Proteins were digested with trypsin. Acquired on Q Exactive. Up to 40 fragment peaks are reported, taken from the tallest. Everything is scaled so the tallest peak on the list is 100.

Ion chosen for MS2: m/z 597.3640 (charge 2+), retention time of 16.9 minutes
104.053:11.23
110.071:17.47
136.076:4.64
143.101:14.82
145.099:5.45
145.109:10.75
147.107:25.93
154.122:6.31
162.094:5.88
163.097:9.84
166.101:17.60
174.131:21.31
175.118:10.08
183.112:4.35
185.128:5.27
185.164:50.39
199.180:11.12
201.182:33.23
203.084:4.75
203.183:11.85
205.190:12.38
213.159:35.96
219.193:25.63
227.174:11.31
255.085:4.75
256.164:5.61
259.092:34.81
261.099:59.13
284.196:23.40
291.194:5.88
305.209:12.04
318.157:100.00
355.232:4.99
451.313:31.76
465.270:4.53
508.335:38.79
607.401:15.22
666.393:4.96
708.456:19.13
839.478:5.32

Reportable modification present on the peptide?
Yes. To report: an iTRAQ 8-plex tag on K9.

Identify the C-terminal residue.
Lysine (K)

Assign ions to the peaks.
y1 +K[+304.2054] = 451.313 | y2 +G = 508.335 | y3 +V = 607.401 | y4 +T = 708.456 | b2 +VI = 213.159 | b3 +A = 284.196 | b4 +A = 355.232 | a2 = 185.164 | int IAA = 256.164 | M immonium = 104.053 | intact tag = 305.209

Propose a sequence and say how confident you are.
- VIAAMTVGK[+304.2054] (99%)

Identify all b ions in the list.
b2, b3 and b4.

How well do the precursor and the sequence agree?
The error is -1.8 ppm, given a calculated m/z of 597.3651.